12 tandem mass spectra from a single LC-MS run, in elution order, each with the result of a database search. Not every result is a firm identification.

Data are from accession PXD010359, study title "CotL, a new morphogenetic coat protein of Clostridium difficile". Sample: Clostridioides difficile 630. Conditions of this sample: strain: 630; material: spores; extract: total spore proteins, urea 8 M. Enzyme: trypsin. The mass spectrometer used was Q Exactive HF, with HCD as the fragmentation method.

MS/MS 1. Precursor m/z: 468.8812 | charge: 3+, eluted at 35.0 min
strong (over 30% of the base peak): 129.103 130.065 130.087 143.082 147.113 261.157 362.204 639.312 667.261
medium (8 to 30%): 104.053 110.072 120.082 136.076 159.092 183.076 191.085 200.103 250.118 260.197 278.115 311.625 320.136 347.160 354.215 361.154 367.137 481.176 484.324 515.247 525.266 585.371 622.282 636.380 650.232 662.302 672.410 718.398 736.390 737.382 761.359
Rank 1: N[Deamidated]NHNWVNYTNK 50%; alternatively NN[Deamidated]HNWVNYTNK 40%
Too few site-determining ions to place the modification firmly.
Measured neutral mass: 1403.622 Da
Fragment annotation, taking the likeliest candidate: 147.113: y_1, 261.157: y_2, 362.204: y_3, 525.266: y_4, 639.312: y_5, 367.137: b_3, 481.176: b_4, 667.261: b_5, 129.103: y_1-H2O, 130.087: y_1-NH3, 622.282: y_5-NH3, 650.232: b_5-NH3, 250.118: internal NY-CO, 278.115: internal NY, 110.072: imm H, 136.076: imm Y, 159.092: imm W

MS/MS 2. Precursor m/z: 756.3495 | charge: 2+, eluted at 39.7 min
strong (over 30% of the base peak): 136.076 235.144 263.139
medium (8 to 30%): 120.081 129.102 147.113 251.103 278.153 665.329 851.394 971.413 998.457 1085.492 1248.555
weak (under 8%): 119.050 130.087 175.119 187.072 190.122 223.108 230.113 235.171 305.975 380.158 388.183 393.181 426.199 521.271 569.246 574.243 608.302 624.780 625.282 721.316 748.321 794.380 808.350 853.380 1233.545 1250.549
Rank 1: YVYSFGEGSKDMK with an M+1 precursor 99%
Calculated mass: 1509.6810 Da | Measured neutral mass: 1510.684 Da (M+1 peak)
Fragment annotation: 147.113: y_1, 278.153: y_2, 393.181: y_3, 521.271: y_4, 608.302: y_5, 665.329: y_6, 794.380: y_7, 851.394: y_8, 998.457: y_9, 1085.492: y_10, 1248.555: y_11, 624.780: y_11^2+, 263.139: b_2, 426.199: b_3, 1233.545: b_11, 129.102: y_1-H2O, 130.087: y_1-NH3, 235.144: a_2, 187.072: internal GE, 223.108: internal YS-CO, 251.103: internal YS, 388.183: internal GSKD, 120.081: imm F, 136.076: imm Y, 625.282: y_11^2+ M+1

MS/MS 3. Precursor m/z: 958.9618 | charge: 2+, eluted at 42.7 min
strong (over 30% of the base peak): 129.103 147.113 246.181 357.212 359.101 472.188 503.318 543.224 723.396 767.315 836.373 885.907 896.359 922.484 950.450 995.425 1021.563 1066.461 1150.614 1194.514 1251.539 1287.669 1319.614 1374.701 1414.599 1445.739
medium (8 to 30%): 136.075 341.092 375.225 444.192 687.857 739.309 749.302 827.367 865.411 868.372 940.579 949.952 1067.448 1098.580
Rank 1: C[Pyro-carbamidomethyl]GTGLASHEVAQGYKEVK 70%; alternatively none of these 30%
Measured neutral mass: 1915.909 Da
Fragment annotation: 147.113: y_1, 246.181: y_2, 375.225: y_3, 503.318: y_4, 723.396: y_6, 922.484: y_8, 1021.563: y_9, 1150.614: y_10, 1287.669: y_11, 1374.701: y_12, 687.857: y_12^2+, 1445.739: y_13, 359.101: b_4, 472.188: b_5, 543.224: b_6, 767.315: b_8, 896.359: b_9, 995.425: b_10, 1066.461: b_11, 1194.514: b_12, 1251.539: b_13, 1414.599: b_14, 836.373: b_16^2+, 885.907: b_17^2+, 129.103: y_1-H2O, 357.212: y_3-H2O, 341.092: b_4-H2O, 749.302: b_8-H2O, 827.367: b_16-H2O^2+, 444.192: a_5, 949.952: p-H2O^2+, 950.450: p-NH3^2+, 136.075: imm Y

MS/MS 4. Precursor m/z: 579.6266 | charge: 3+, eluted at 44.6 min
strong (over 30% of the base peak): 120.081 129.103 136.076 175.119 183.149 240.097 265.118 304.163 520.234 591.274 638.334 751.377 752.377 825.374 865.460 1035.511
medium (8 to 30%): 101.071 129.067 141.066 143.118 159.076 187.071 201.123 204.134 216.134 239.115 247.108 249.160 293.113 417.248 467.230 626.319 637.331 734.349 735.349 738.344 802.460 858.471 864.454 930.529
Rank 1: QQIDSKPLSFASEER with an M+2 precursor 99%
Calculated mass: 1733.8584 Da | Measured neutral mass: 1735.858 Da (M+2 peak)
Fragment annotation: 175.119: y_1, 304.163: y_2, 520.234: y_4, 591.274: y_5, 738.344: y_6, 825.374: y_7, 1035.511: y_9, 239.115: b_2-H2O, 240.097: b_2-NH3, 467.230: b_4-H2O, 101.071: a_1, 120.081: imm F

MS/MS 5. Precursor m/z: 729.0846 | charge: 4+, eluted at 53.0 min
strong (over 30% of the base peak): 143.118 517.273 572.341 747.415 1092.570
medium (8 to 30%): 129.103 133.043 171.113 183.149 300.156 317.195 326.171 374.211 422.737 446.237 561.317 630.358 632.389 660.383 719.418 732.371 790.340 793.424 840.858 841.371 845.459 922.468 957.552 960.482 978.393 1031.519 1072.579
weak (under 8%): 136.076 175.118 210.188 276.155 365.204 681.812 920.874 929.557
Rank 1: YRIQVSPLDC[Carbamidomethyl]TGC[Carbamidomethyl]GNC[Carbamidomethyl]ADIC[Carbamidomethyl]PAKEK with an M+1 precursor 99%
Calculated mass: 2911.3085 Da | Measured neutral mass: 2912.309 Da (M+1 peak)
Fragment annotation: 276.155: y_2, 572.341: y_5, 732.371: y_6, 845.459: y_7, 960.482: y_8, 1031.519: y_9, 681.812: y_12^2+, 790.340: y_14^2+, 840.858: y_15^2+, 920.874: y_16^2+, 978.393: y_17^2+, 561.317: b_4, 660.383: b_5, 747.415: b_6, 374.211: b_6^2+, 422.737: b_7^2+, 957.552: b_8, 1072.579: b_9, 129.103: y_1-H2O, 365.204: b_6-H2O^2+, 632.389: a_5, 719.418: a_6, 929.557: a_8, 300.156: internal ADI, 326.171: internal PLD, 133.043: imm C(cam), 136.076: imm Y

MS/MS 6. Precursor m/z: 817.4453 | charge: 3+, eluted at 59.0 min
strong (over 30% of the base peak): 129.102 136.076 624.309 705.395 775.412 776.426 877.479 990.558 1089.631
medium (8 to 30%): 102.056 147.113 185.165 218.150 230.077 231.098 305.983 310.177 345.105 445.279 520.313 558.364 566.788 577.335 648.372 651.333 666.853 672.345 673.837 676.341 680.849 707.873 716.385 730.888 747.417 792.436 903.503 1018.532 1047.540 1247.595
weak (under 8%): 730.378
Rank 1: YLRENVKDNDLVITAGAGPIYK with an M+1 precursor 99%
Calculated mass: 2448.3013 Da | Measured neutral mass: 2449.314 Da (M+1 peak)
Fragment annotation: 147.113: y_1, 310.177: y_2, 520.313: y_4, 577.335: y_5, 648.372: y_6, 705.395: y_7, 776.426: y_8, 877.479: y_9, 990.558: y_10, 1089.631: y_11, 716.385: y_14^2+, 676.341: b_5, 775.412: b_6, 903.503: b_7, 1018.532: b_8, 566.788: b_9^2+, 1247.595: b_10, 624.309: b_10^2+, 680.849: b_11^2+, 730.378: b_12^2+, 129.102: y_1-H2O, 707.873: y_14-NH3^2+, 672.345: b_11-NH3^2+, 747.417: a_6, 230.077: internal DN, 345.105: internal DND, 102.056: imm E, 136.076: imm Y

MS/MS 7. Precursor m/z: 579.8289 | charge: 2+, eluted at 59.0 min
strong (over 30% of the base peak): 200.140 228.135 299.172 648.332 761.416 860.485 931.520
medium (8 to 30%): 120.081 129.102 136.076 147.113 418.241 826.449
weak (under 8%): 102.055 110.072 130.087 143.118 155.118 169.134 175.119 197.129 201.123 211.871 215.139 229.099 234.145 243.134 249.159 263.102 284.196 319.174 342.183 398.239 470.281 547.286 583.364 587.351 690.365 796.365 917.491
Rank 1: [Carbamidomethyl]-GLAVITEVSGR 65%; alternatively none of these 35%
Measured neutral mass: 1157.643 Da
Fragment annotation: 175.119: y_1, 319.174: y_3, 418.241: y_4, 547.286: y_5, 648.332: y_6, 761.416: y_7, 860.485: y_8, 931.520: y_9, 228.135: b_2, 299.172: b_3, 398.239: b_4, 200.140: a_2, 197.129: internal IT-H2O, 215.139: internal IT, 284.196: internal LAV, 102.055: imm E

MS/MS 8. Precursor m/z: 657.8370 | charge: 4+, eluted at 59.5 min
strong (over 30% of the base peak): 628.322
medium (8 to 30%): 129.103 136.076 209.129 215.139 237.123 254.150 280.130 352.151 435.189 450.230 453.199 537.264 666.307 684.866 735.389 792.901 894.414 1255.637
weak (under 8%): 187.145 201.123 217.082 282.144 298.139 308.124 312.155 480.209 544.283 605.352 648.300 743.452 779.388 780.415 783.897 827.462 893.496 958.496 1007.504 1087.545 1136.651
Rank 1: EISESKEQLKGNYILDLESTSSR with an M+2 precursor 90%
Calculated mass: 2625.3134 Da | Measured neutral mass: 2627.319 Da (M+2 peak)
Fragment annotation: 450.230: y_4, 537.264: y_5, 666.307: y_6, 779.388: y_7, 894.414: y_8, 1007.504: y_9, 648.300: y_6-H2O, 312.155: b_3-H2O, 215.139: a_2, 136.076: imm Y

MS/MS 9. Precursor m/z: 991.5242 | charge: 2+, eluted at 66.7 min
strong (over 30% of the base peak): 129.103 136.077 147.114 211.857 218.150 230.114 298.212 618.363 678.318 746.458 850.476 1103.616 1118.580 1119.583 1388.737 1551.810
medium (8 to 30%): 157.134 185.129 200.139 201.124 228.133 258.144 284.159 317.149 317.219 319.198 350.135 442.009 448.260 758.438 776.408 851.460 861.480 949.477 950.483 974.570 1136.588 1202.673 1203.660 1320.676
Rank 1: ISTQYGEVELDKGLMVAK with an M+1 precursor 99%
Calculated mass: 1980.0238 Da | Measured neutral mass: 1981.034 Da (M+1 peak)
Fragment annotation: 147.114: y_1, 218.150: y_2, 317.219: y_3, 448.260: y_4, 618.363: y_6, 746.458: y_7, 861.480: y_8, 974.570: y_9, 1103.616: y_10, 1202.673: y_11, 1388.737: y_13, 1551.810: y_14, 776.408: y_14^2+, 201.124: b_2, 129.103: y_1-H2O, 200.139: y_2-H2O, 284.159: b_3-H2O, 230.114: internal TQ, 317.149: internal STQ, 350.135: internal YGE, 136.077: imm Y

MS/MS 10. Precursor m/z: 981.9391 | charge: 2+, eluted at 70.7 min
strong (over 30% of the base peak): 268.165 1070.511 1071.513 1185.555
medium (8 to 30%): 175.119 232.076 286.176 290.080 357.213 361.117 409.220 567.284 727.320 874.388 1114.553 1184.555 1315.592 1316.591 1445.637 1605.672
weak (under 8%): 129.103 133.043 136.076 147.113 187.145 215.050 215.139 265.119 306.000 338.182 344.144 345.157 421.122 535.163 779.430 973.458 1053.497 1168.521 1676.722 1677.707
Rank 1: ATIAC[Carbamidomethyl]EMN[Deamidated]PVFC[Carbamidomethyl]GTAYR with an M+1 precursor 85%; alternatively none of these 15%
Calculated mass: 1960.8481 Da | Measured neutral mass: 1961.864 Da (M+1 peak)
Fragment annotation: 175.119: y_1, 338.182: y_2, 409.220: y_3, 567.284: y_5, 727.320: y_6, 874.388: y_7, 973.458: y_8, 1070.511: y_9, 1185.555: y_10, 1316.591: y_11, 1445.637: y_12, 1605.672: y_13, 286.176: b_3, 357.213: b_4, 1053.497: y_9-NH3, 1168.521: y_10-NH3, 268.165: b_3-H2O, 187.145: internal TI-CO, 215.139: internal TI, 232.076: internal AC[Carbamidomethyl], 290.080: internal C[Carbamidomethyl]E, 345.157: internal IAC[Carbamidomethyl], 361.117: internal AC[Carbamidomethyl]E, 421.122: internal C[Carbamidomethyl]EM, 133.043: imm C(cam), 136.076: imm Y, 1071.513: y_9 M+1

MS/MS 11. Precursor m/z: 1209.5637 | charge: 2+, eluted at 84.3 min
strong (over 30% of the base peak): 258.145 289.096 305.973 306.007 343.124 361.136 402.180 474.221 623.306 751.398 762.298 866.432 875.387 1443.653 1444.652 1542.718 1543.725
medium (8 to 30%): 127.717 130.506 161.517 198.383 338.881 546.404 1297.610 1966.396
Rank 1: DTSGLC[Carbamidomethyl]QIVFDTDVDKEAFEK with an M+1 precursor 90%
Calculated mass: 2416.1104 Da | Measured neutral mass: 2417.113 Da (M+1 peak)
Fragment annotation: 623.306: y_5, 751.398: y_6, 866.432: y_7, 1443.653: y_12, 1542.718: y_13, 361.136: b_4, 474.221: b_5, 762.298: b_7, 875.387: b_8, 258.145: y_2-H2O, 343.124: b_4-H2O, 289.096: internal C[Carbamidomethyl]Q, 402.180: internal LC[Carbamidomethyl]Q, 1444.652: y_12 M+1, 1543.725: y_13 M+1

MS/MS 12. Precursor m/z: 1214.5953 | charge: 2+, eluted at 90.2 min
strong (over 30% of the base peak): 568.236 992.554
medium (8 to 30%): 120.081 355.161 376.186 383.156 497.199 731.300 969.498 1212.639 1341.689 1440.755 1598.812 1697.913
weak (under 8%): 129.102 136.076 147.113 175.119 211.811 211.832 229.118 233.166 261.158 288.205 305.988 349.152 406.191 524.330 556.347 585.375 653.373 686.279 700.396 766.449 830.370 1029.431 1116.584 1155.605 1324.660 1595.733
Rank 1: DN[Ammonia-loss]GINAYVGTVEGYPEIEHVIR 65%; alternatively none of these 35%
Measured neutral mass: 2427.176 Da
Fragment annotation: 175.119: y_1, 288.205: y_2, 524.330: y_4, 653.373: y_5, 992.554: y_8, 1212.639: y_10, 1341.689: y_11, 1440.755: y_12, 1598.812: y_14, 383.156: b_4, 497.199: b_5, 568.236: b_6, 731.300: b_7, 830.370: b_8, 1324.660: y_11-NH3, 355.161: a_4, 229.118: internal VE, 349.152: internal NAY, 136.076: imm Y